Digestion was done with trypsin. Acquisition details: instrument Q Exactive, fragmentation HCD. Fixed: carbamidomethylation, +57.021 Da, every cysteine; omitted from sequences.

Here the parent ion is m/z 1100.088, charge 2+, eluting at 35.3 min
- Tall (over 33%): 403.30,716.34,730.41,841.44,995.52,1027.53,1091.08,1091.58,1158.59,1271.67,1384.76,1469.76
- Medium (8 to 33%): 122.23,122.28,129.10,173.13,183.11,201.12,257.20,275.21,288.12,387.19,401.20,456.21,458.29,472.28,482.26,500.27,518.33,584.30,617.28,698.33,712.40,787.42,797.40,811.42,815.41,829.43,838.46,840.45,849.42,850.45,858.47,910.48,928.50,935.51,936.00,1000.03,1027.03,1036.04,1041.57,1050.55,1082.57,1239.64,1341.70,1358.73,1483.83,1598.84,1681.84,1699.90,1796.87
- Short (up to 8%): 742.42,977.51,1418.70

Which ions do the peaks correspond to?
275.21: y2; 403.30: y3; 518.33: y4; 730.41: y6; 858.47: y7; 995.52: y8; 1158.59: y9; 1271.67: y10; 1384.76: y11; 1483.83: y12; 742.42: y12^2; 1598.84: y13; 1699.90: y14; 850.45: y14^2; 935.51: y16^2; 1000.03: y17^2; 1050.55: y18^2; 201.12: b2; 387.19: b4; 500.27: b5; 716.34: b7; 815.41: b8; 928.50: b9; 1041.57: b10; 1341.70: b12; 1469.76: b13; 1681.84: b15; 1796.87: b16; 1027.03: b18^2; 129.10: y1-18; 257.20: y2-18; 712.40: y6-18; 840.45: y7-18; 977.51: y8-18; 183.11: b2-18; 482.26: b5-18; 698.33: b7-18; 797.40: b8-18; 910.48: b9-18; 173.13: a2; 472.28: a5; 787.42: a8; 1091.08: precursor-18^2; 1091.58: precursor-17^2; 288.12: internal-TEG; 401.20: internal-TEGL; 456.21: internal-PDDK; 584.30: internal-PDDKK; 936.00: y16^2 M+1; 1027.53: b18^2 M+1

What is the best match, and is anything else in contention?
VTEGLTDVILYHQPDDKKK
Assignment confidence: 99%

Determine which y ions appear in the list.
y2, y3, y4, y6, y7, y8, y9, y10, y11, y12, y13, y14, y16, y17 and y18.

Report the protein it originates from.
Heterogeneous nuclear ribonucleoprotein Q (SYNCRIP, O60506), residues 266 to 284.

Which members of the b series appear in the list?
b2, b4, b5, b7, b8, b9, b10, b12, b13, b15, b16 and b18.